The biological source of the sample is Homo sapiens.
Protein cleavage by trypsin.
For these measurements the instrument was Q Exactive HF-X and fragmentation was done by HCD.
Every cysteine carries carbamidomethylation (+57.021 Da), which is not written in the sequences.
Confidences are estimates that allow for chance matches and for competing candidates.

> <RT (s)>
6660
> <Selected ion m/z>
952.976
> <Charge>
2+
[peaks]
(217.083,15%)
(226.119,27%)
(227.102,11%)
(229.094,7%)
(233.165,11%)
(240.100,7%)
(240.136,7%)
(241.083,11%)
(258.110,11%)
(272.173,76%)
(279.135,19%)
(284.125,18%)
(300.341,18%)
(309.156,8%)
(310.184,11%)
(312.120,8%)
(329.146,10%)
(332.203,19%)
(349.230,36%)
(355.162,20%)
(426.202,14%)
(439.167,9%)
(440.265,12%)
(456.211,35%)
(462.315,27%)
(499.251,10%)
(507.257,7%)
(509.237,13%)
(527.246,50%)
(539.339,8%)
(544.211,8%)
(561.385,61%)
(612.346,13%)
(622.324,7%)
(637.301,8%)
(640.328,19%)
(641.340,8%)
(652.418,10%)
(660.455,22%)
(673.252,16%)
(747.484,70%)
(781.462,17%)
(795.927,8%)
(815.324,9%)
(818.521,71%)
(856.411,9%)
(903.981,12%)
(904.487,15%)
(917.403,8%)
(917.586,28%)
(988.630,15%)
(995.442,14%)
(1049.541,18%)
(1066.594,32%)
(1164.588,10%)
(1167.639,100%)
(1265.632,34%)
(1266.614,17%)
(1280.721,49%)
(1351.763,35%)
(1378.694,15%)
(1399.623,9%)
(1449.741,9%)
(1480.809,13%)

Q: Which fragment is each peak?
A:
- internal-TD, 217.083
- internal-PQ, 226.119
- internal-QE-H2O, 240.100
- internal-QE, 258.110
- y2, 272.173
- b3-H2O, 309.156
- internal-QEA, 329.146
- internal-PQE, 355.162
- internal-PQEA, 426.202
- y3, 439.167
- y4-H3PO4, 440.265
- b4, 456.211
- a5, 499.251
- b5-H2O, 509.237
- b5, 527.246
- y5-H3PO4, 539.339
- b6-H2O, 622.324
- y5, 637.301
- b6, 640.328
- y6-H3PO4, 652.418
- y7-H3PO4, 781.462
- b8, 856.411
- precursor-H3PO4²⁺, 903.981
- precursor-H3PO4²⁺ iso1, 904.487
- y9, 1049.541
- y10-H3PO4, 1066.594
- y10, 1164.588
- y11-H3PO4, 1167.639
- y11, 1265.632
- y12-H3PO4, 1280.721
- y13-H3PO4, 1351.763
- y12, 1378.694
- y13, 1449.741
- y14-H3PO4, 1480.809

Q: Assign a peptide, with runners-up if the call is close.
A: {"TPQEAITDGLEIVVS[+79.9663]PR": "firm, 99%"}

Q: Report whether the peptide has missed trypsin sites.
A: No site was missed.